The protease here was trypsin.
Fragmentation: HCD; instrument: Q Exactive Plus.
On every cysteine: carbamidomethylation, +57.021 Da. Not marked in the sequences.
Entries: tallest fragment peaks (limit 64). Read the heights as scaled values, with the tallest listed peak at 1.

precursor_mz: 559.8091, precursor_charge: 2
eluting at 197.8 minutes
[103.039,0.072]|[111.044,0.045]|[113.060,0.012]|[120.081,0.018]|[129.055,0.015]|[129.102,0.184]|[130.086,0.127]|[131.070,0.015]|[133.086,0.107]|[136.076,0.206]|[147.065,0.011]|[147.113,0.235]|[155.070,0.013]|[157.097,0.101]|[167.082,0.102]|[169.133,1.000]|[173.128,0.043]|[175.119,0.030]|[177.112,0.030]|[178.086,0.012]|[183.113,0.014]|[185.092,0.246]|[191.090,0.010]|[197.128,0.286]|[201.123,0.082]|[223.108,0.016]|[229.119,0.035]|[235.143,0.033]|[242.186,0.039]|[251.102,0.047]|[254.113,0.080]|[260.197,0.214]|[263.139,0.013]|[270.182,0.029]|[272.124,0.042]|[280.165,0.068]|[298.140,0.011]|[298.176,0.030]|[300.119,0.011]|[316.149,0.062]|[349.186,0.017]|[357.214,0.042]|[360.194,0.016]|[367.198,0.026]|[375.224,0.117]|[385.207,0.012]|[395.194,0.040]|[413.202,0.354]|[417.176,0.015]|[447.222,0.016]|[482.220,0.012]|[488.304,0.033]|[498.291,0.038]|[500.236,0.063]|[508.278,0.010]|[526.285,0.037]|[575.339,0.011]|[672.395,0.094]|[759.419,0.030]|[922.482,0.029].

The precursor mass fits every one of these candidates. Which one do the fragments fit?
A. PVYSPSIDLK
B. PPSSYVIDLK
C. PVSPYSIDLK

Answer: A (PVYSPSIDLK). Matched fragment ions of the b and y series: 11 for A, 4 for B and 7 for C.

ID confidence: 99%
Identified fragments:
| m/z | ion |
|---|---|
| 129.102 | y1-H2O+ |
| 130.086 | y1-NH3+ |
| 136.076 | Imm-Y |
| 147.113 | y1+ |
| 157.097 | int(SP-CO) |
| 167.082 | int(SP-H2O) |
| 169.133 | a2+ |
| 173.128 | int(SI-CO) |
| 183.113 | int(SI-H2O) |
| 185.092 | int(SP) |
| 197.128 | b2+ |
| 201.123 | int(SI) |
| 223.108 | int(YS-CO) |
| 229.119 | int(ID) |
| 235.143 | int(VY-CO) |
| 242.186 | y2-H2O+ |
| 251.102 | int(YS) |
| 254.113 | int(SPS-H2O) |
| 260.197 | y2+ |
| 263.139 | int(VY) |
| 272.124 | int(SPS) |
| 280.165 | int(PSI-H2O) |
| 298.140 | int(SID-H2O) |
| 298.176 | int(PSI) |
| 316.149 | int(SID) |
| 357.214 | y3-H2O+ |
| 360.194 | b3+ |
| 375.224 | y3+ |
| 385.207 | int(SPSI) |
| 413.202 | int(PSID) |
| 447.222 | b4+ |
| 488.304 | y4+ |
| 526.285 | int(PSIDL) |
| 575.339 | y5+ |
| 672.395 | y6+ |
| 759.419 | y7+ |
| 922.482 | y8+ |